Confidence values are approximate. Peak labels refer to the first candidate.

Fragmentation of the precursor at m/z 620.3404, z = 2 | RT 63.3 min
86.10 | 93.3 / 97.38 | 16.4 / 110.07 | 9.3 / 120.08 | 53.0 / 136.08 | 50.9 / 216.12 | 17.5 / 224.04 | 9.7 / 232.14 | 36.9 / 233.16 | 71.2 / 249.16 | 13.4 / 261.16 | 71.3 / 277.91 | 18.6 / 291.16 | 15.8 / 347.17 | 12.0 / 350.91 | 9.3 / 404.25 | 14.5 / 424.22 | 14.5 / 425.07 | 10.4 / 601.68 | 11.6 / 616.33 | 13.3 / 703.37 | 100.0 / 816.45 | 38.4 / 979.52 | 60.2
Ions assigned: y2 +GR at 232.14, y3 +N[Deamidated] at 347.17, y6 +GVI at 616.33, y7 +S at 703.37, y8 +L at 816.45, y9 +Y at 979.52, b2 +LF at 261.16, b3 +Y at 424.22, a2 at 233.16, immonium L/I at 86.10, immonium F at 120.08, immonium Y at 136.08
Peptide call: LFYLSGVIN[Deamidated]GR, 99%
Modified residues: deamidation on N9
Calculated mass: 1238.6659 Da
Share of listed intensity explained: 81%
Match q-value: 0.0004
Taxon: Saccharomyces cerevisiae
Measured neutral mass: 1238.666 Da

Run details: Species of origin: Saccharomyces cerevisiae. Experimental condition: strain: BY4741; material: cells; genotype: NAT3-protein A tagged; treatment: bait Nat3p (NatB); extract: IgG affinity purification of translating ribosomes (sel-TRAP). Digestion enzyme: trypsin. Instrument = Q Exactive; fragmentation = HCD.